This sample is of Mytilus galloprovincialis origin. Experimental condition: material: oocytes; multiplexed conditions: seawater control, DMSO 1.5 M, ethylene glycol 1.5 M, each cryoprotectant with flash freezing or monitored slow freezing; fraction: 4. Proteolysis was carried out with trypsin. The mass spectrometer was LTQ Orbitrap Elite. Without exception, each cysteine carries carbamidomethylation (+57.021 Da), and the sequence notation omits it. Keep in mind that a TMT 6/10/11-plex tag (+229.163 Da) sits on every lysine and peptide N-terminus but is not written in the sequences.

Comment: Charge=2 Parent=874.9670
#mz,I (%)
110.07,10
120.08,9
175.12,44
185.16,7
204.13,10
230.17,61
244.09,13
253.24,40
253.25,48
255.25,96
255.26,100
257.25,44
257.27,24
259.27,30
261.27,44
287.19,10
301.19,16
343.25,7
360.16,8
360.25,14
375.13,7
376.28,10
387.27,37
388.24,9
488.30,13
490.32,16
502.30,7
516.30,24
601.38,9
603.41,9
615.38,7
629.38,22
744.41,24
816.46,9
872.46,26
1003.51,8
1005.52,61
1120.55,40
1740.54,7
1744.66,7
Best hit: GTQLN(+0.98)QMMIDVLR
Probability: 0.99
Precursor mass error: +1.8 ppm
Explained intensity: 44%
Cleavages seen: 11 of 12
Residues whose order the peaks leave open: V11-L12
Identified fragments: whole tag 230.17, y8 1005.52, y1 175.12, y9 1120.55, y3 387.27, b6 872.46, b3 516.30, b5 744.41, b4 629.38, a2 360.25, a3 488.30, b1 287.19, b2 388.24, a4 601.38, internal MID 360.16, b7 1003.51, internal N(+0.98)QM 375.13, y5 615.38, y4 502.30